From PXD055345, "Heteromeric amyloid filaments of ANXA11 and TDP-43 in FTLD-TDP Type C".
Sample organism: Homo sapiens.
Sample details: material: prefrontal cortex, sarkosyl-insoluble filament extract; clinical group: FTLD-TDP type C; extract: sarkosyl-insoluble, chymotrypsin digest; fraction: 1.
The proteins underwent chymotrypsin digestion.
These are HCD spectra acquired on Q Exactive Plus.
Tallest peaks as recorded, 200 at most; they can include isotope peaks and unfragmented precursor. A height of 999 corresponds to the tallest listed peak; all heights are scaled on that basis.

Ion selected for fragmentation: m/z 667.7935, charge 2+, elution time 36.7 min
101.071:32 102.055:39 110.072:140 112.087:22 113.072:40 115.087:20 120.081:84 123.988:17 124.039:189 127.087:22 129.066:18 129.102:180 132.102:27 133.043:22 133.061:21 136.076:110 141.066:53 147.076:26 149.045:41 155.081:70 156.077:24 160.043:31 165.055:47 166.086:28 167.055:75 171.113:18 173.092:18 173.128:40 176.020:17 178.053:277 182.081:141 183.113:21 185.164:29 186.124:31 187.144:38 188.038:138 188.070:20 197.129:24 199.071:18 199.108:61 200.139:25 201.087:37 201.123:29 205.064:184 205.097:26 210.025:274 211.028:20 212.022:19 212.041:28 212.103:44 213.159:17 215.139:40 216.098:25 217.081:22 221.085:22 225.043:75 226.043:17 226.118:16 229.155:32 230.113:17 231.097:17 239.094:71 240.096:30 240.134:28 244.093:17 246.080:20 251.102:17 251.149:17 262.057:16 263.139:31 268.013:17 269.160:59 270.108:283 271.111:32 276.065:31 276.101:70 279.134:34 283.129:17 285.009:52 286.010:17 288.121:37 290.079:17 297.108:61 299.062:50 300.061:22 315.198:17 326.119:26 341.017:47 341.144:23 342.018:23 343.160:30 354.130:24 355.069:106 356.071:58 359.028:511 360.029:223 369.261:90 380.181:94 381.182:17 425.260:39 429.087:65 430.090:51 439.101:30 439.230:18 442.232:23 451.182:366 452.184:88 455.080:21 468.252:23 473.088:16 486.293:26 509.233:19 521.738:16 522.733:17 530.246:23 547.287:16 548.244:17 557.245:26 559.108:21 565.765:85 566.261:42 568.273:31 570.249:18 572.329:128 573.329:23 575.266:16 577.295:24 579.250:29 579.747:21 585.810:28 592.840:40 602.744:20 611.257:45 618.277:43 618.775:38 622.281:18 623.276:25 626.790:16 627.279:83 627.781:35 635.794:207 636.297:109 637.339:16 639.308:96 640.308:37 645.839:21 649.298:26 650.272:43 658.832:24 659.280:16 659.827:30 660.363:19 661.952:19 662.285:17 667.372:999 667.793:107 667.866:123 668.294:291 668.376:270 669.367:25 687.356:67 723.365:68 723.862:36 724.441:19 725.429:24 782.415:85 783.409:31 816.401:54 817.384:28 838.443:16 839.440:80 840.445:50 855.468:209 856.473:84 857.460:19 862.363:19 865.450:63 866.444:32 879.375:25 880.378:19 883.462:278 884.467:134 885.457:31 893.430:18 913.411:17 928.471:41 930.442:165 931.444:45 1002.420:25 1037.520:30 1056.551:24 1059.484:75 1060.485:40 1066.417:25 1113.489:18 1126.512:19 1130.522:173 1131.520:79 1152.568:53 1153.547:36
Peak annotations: 132.10: y1 +L, 269.16: y2 +H, 425.26: y3 +R, 572.33: y4 +F, 687.36: y5 +D, 816.40: y6 +E, 930.44: y7 +N, 1059.48: y8 +E, 530.25: y8++, 1130.52: y9 +A, 565.77: y9++, 205.06: b2 +GM[+15.9949], 276.10: b3 +A, 1066.42: b9, 251.15: y2-H2O, 913.41: y7-NH3, 521.74: y8-NH3++, 1113.49: y9-NH3, 557.25: y9-NH3++, 141.07: b2-CH4SO, 212.10: b3-CH4SO, 341.14: b4-CH4SO, 1002.42: b9-CH4SO, 635.79: precursor-CH4SO++, 659.28: precursor-NH3++, 667.79: precursor++, 102.06: E immonium, 110.07: H immonium, 112.09: R-NH3 immonium, 120.08: F immonium, 566.26: y9++ iso1, 573.33: y4 iso1, 636.30: precursor-CH4SO++ iso1, 931.44: y7 iso1, 1060.49: y8 iso1, 1131.52: y9 iso1
Top candidate: GM[+15.9949]AENEDFRHL, 0.99
Monoisotopic mass: 1333.5721 Da; Bond coverage: 9 of 10; Source protein: Synapsin-2 (SYN2, Q92777); Protein positions: 191-201; Species: Homo sapiens; Neutral mass: 1333.572 Da; Residues whose order the peaks leave open: G1-M2